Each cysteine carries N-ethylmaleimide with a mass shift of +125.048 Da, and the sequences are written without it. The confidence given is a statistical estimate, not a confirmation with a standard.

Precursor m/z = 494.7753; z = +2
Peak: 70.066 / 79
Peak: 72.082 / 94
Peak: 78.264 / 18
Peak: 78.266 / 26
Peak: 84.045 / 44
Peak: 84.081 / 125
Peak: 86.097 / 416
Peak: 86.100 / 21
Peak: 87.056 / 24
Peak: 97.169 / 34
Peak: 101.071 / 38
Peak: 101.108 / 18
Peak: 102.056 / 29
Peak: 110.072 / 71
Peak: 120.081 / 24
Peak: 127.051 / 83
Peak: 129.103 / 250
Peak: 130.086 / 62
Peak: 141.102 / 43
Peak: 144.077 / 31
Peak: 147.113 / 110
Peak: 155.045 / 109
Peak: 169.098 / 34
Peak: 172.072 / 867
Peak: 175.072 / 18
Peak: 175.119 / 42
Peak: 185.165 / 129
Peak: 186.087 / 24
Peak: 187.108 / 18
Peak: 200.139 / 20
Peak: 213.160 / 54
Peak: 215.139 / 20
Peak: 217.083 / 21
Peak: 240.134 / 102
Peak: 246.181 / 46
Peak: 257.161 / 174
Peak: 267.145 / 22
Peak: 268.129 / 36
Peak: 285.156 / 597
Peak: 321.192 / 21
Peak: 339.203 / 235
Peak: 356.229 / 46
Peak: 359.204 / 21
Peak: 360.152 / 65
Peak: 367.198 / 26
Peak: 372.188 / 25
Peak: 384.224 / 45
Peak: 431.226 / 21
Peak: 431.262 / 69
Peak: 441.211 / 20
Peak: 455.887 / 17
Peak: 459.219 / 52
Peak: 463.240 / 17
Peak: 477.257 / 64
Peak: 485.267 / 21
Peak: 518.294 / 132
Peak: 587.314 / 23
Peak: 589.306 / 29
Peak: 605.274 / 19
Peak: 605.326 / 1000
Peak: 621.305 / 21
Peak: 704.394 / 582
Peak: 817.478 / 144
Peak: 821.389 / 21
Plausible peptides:
#1 GNLVSSGQVK (confidence 99%)
Modified residues: none | Formula: C41H73N13O15 | Calculated mass: 987.5349 Da | Error: +1.2 ppm | Species: Drosophila melanogaster | Observed mass: 987.536 Da | Order not fixed by the main ion series: G1-N2, G7-Q8
Peak identities:
m/z 147.11: y1
m/z 246.18: y2
m/z 431.26: y4
m/z 518.29: y5
m/z 605.33: y6
m/z 704.39: y7
m/z 817.48: y8
m/z 172.07: b2
m/z 285.16: b3
m/z 384.22: b4
m/z 129.10: y1-H2O
m/z 130.09: y1-NH3
m/z 356.23: y3-H2O
m/z 587.31: y6-H2O
m/z 155.05: b2-NH3
m/z 267.15: b3-H2O
m/z 268.13: b3-NH3
m/z 367.20: b4-NH3
m/z 144.08: a2
m/z 257.16: a3
m/z 169.10: VS-H2O internal
m/z 175.07: SS internal
m/z 185.17: LV-CO internal
m/z 186.09: GQ internal
m/z 187.11: VS internal
m/z 213.16: LV internal
m/z 360.15: SSGQ internal
m/z 372.19: SGQV internal
m/z 72.08: imm. V
m/z 84.05: imm. Q-NH3
m/z 84.08: imm. K-NH3
m/z 86.10: imm. L/I
m/z 87.06: imm. N
m/z 101.07: imm. Q
m/z 101.11: imm. K

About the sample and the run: The sample is from Drosophila melanogaster. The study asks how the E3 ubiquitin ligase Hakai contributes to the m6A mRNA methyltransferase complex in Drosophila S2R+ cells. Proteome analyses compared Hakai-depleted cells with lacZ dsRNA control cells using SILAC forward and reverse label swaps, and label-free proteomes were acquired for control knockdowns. Digested with trypsin. The spectra come from Q Exactive Plus, and fragmentation was by HCD.